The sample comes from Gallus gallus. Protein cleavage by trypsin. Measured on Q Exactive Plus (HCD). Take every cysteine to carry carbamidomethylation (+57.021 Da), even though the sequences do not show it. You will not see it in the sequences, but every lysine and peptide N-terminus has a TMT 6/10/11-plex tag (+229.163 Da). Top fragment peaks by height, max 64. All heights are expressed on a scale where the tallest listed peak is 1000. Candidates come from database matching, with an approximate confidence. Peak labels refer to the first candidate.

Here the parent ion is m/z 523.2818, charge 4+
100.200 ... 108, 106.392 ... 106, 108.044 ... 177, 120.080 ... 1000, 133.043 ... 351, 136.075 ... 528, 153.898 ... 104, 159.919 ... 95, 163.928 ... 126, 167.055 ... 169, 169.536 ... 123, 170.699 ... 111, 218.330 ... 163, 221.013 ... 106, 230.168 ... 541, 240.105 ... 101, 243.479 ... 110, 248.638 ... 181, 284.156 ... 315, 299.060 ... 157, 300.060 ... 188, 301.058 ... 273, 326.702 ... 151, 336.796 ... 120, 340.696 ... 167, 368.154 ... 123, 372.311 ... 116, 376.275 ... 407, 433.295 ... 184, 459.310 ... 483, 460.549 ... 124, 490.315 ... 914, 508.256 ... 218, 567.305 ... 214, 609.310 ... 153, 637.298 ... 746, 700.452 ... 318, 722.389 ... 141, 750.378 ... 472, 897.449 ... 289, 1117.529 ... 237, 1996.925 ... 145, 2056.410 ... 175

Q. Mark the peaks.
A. 376.275 -> y1+ +K; 433.295 -> y2+ +G; 490.315 -> y3+ +G; 700.452 -> y5+ +PL; 508.256 -> b2+ +YD; 637.298 -> b3+ +E; 750.378 -> b4+ +I; 897.449 -> b5+ +F; 1117.529 -> b7+ +YG; 609.310 -> a3+; 722.389 -> a4+; 120.080 -> F immonium; 133.043 -> C(cam) immonium; 136.075 -> Y immonium; 230.168 -> intact tag

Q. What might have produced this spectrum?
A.
1. YDEIFYGLCPLGGK | secure, 99%

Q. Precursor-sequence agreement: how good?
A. Computed m/z 523.2813, giving +1.0 ppm error.

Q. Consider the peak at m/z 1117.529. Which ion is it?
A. The annotation at m/z 1117.529 is b7+, which stands for the first 7 residues (YDEIFYG), charge 1+.

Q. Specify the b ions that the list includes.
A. b2, b3, b4, b5 and b7.

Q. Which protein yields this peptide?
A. EH domain containing 2 (LOC107049991, A0A1D5PH79), residues 447 to 460.